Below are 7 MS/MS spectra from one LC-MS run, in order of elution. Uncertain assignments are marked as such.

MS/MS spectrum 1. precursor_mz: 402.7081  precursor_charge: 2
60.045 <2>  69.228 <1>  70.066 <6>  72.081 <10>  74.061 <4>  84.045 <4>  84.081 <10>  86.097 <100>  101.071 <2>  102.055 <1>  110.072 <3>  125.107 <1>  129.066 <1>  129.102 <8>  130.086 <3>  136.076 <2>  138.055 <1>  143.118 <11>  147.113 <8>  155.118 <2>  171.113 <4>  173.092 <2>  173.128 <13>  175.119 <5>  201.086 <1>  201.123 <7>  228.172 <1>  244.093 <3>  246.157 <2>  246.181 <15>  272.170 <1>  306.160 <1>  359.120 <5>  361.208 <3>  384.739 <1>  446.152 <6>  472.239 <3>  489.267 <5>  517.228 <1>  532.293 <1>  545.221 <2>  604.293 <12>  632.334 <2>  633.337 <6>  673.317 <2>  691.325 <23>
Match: AGDSVEVK - 30%
Peak assignments: 246.18 is y2 | 72.08 is imm(V) | 84.08 is imm(K-17) | 147.11 is y1 | 129.10 is y1-18 | 84.05 is imm(E-18) | 244.09 is b3 | 130.09 is y1-17 | 101.07 is a2 | 60.05 is imm(S) | 129.07 is b2 | 228.17 is y2-18 | 102.06 is imm(E)

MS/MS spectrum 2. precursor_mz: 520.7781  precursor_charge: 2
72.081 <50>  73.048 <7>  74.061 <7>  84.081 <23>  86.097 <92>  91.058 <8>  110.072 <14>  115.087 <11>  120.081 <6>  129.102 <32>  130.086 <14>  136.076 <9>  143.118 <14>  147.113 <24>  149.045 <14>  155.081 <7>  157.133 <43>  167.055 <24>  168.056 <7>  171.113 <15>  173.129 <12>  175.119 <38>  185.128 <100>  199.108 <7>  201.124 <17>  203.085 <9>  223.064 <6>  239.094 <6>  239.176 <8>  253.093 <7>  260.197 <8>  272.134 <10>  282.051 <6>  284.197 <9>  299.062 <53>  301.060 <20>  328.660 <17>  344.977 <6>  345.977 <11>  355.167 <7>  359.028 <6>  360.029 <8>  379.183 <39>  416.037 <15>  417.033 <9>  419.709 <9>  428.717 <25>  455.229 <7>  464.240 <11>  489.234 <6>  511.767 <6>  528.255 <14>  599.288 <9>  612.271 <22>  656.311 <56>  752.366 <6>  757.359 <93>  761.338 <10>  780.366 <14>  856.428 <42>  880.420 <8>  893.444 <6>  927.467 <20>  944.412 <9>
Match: IAVSAGYGFR - 35%
Peak assignments: 185.13 is b2 | 757.36 is y7 | 86.10 is imm(L/I) | 72.08 is imm(V) | 157.13 is a2 | 856.43 is y8 | 379.18 is y7^2 | 175.12 is y1 | 428.72 is y8^2 | 927.47 is y9 | 171.11 is int AV | 143.12 is int AV-28 | 464.24 is y9^2 | 284.20 is b3 | 599.29 is y5 | 419.71 is y8-18^2 | 136.08 is imm(Y) | 455.23 is y9-18^2 | 511.77 is prec-18^2 | 120.08 is imm(F)

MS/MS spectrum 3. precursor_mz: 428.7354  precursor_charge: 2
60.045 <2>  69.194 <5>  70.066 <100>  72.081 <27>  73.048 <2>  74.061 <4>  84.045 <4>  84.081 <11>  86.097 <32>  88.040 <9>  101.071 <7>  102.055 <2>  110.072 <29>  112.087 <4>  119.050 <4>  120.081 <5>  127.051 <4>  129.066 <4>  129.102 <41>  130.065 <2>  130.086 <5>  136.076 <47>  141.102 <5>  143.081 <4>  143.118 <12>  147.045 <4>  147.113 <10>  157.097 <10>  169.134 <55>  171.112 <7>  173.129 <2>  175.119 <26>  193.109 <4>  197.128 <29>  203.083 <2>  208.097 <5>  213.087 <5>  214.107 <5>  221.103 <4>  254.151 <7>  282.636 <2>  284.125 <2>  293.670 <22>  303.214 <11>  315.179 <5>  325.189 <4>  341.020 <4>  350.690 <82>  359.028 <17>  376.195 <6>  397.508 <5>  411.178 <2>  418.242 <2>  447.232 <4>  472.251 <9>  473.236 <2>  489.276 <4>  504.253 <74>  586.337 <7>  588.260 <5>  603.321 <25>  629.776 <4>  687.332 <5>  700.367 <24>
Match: GVPVGAGGSR - 90%
Matched intensity: 61% | Residues the ladder does not order: G1-V2, G7-S9
Peak assignments: 70.07 is imm(P) | 350.69 is y8^2 | 504.25 is y6 | 169.13 is int VP-28 | 129.10 is a2 | 197.13 is int VP | 72.08 is imm(V) | 175.12 is y1 | 603.32 is y7 | 700.37 is y8 | 157.10 is b2 | 101.07 is int GA-28 | 254.15 is b3 | 376.20 is y4 | 112.09 is imm(R-17) | 447.23 is y5 | 129.07 is int GA | 325.19 is int PVGA | 60.05 is imm(S)

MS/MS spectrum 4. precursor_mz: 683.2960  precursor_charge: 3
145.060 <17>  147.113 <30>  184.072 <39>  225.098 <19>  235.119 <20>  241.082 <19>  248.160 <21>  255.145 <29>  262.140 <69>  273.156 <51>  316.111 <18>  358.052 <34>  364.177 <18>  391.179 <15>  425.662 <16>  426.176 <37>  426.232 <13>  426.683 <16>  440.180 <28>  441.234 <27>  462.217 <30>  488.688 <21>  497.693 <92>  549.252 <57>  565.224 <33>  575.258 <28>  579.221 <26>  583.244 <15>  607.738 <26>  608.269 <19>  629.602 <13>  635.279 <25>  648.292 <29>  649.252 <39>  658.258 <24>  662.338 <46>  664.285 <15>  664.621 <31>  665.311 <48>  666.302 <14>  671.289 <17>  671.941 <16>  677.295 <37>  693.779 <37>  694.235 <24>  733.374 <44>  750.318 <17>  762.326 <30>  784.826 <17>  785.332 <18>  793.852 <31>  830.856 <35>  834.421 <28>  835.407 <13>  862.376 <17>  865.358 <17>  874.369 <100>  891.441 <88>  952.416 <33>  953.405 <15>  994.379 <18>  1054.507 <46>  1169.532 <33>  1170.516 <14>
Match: unknown

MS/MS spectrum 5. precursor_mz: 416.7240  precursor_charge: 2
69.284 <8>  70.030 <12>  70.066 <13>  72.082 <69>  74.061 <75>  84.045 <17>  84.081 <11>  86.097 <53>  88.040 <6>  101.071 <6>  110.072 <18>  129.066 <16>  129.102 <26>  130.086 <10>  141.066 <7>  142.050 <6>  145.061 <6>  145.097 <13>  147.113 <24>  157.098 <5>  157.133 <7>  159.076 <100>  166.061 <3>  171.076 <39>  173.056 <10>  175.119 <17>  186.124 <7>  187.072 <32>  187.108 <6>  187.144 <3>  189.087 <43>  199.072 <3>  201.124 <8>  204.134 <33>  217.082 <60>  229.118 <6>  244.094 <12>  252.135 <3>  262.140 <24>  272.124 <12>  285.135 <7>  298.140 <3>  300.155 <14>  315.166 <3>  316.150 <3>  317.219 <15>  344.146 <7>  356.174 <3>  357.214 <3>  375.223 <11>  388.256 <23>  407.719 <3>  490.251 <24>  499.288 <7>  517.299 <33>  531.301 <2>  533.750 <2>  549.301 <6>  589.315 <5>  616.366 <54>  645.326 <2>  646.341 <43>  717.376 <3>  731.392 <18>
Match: unknown

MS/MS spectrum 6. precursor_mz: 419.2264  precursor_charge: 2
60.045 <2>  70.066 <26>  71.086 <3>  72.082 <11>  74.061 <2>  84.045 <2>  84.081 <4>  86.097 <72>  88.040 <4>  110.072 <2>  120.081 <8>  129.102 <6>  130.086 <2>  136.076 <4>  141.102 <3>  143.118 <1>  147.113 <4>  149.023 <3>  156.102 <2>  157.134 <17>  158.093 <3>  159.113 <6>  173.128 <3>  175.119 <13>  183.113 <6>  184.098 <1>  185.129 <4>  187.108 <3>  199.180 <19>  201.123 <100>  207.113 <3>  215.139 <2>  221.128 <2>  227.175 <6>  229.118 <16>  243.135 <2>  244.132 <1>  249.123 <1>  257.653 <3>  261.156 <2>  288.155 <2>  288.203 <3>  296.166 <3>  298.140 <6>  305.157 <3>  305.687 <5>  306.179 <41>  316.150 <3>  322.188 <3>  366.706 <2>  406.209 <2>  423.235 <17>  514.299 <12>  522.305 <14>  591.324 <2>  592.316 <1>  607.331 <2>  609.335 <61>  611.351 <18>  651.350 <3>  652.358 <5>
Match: DLSVTFR - 80%
Peak assignments: 201.12 is a2 | 86.10 is imm(L/I) | 609.34 is y5 | 423.24 is y3 | 229.12 is b2 | 522.31 is y4 | 175.12 is y1 | 72.08 is imm(V) | 120.08 is imm(F) | 159.11 is int SV-28 | 298.14 is b3-18 | 88.04 is a1 | 322.19 is y2 | 187.11 is int SV | 296.17 is y5-18^2 | 316.15 is b3 | 158.09 is y1-17 | 60.05 is imm(S) | 406.21 is y3-17 | 288.16 is a3 | 74.06 is imm(T) | 591.32 is y5-18 | 221.13 is int TF-28 | 249.12 is int TF

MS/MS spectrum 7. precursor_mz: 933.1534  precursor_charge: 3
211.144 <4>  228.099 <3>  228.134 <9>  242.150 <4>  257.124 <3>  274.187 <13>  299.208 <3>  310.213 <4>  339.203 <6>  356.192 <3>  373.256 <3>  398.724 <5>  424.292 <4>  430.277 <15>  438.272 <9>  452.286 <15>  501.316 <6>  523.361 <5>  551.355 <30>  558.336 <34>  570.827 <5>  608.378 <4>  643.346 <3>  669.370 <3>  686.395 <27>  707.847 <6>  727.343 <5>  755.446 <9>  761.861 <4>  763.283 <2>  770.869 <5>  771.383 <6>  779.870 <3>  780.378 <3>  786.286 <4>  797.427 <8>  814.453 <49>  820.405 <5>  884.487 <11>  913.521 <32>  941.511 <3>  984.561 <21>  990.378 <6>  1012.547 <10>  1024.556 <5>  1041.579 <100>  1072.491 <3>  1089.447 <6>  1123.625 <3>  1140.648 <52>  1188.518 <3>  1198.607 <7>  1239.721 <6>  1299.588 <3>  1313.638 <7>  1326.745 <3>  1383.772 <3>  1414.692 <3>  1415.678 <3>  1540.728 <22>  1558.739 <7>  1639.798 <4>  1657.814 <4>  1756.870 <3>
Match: none found

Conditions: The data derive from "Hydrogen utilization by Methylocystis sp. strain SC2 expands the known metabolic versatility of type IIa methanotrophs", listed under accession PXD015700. The analysed material came from Methylocystis hydrogenophila. Recorded for this sample: strain: SC2; material: cells. The proteins underwent trypsin digestion. Source instrument: Q Exactive.